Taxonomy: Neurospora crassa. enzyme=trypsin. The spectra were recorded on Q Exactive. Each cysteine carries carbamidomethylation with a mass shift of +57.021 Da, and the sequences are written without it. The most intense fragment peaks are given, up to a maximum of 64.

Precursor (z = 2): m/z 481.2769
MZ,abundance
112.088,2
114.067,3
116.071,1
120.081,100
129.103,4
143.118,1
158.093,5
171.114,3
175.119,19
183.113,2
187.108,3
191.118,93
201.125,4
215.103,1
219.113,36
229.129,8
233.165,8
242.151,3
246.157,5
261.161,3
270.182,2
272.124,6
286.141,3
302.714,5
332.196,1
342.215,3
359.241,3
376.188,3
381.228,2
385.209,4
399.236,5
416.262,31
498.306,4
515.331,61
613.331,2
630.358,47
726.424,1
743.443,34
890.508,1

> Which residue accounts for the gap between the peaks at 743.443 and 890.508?
The gap comes to 147.065. The residue that fits is phenylalanine (F), residue mass 147.068.

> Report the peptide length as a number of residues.
9 amino acid residues.

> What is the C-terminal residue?
The residue is arginine (R).

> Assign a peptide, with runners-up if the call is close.
AFLDVGLAR [0.99]

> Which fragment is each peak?
imm F: 120.081
a2: 191.118
y5: 515.331
y6: 630.358
b2: 219.113
y7: 743.443
y4: 416.262
y1: 175.119
y2-NH3: 229.129
internal FL-CO: 233.165
internal DVG: 272.124
y4-NH3: 399.236
y1-NH3: 158.093
y2: 246.157
internal LDVG: 385.209
y5-NH3: 498.306
internal FLD: 376.188
internal GL: 171.114
internal DV-CO: 187.108
internal FL: 261.161
y3: 359.241
internal GLA: 242.151
y3-NH3: 342.215
imm R-NH3: 112.088
internal VGL: 270.182
y6-NH3: 613.331
y8: 890.508
b3: 332.196
internal DV: 215.103
internal GL-CO: 143.118

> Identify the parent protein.
Large ribosomal subunit protein uL18 (rpl-5, O59953), residues 147 to 155.

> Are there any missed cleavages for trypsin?
No missed sites.

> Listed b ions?
b2 and b3.